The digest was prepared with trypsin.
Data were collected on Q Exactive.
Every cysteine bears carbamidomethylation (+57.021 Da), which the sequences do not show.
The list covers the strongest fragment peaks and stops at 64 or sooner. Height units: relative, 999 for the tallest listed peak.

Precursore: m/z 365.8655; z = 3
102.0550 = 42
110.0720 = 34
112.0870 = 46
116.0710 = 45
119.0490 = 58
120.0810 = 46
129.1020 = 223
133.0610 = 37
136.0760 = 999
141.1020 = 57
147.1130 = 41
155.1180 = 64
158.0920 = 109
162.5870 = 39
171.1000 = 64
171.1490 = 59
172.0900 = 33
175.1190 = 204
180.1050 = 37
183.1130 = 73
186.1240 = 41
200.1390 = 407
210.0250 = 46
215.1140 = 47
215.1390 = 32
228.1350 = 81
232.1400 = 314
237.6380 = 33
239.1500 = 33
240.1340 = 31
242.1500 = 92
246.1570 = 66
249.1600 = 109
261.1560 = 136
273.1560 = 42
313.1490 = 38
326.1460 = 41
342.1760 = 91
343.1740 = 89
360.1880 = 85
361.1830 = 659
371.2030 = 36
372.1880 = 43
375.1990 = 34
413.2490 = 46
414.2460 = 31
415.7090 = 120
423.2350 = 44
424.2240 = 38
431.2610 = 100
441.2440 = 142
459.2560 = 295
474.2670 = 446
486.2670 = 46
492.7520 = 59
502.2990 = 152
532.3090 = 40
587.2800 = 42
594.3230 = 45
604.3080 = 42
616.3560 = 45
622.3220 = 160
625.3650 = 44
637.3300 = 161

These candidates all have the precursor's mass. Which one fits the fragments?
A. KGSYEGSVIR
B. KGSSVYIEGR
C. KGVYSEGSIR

Answer: B
How many b and y ions does each candidate match? 3 for A, 11 for B and 3 for C.

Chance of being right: 0.99
Peak labels:
mz,ion
136.08,imm. Y
361.18,y3
474.27,y4
232.14,y2
459.26,b5
175.12,y1
637.33,y5
622.32,b6
441.24,b5-H2O
158.09,y1-NH3
431.26,a5
342.18,b4-H2O
343.17,y3-H2O
360.19,b4
215.11,y2-NH3
112.09,imm. R-NH3
594.32,a6
273.16,b3
102.06,imm. E
604.31,b6-H2O
186.12,b2
172.09,y3-H2O 2+
237.64,y4 2+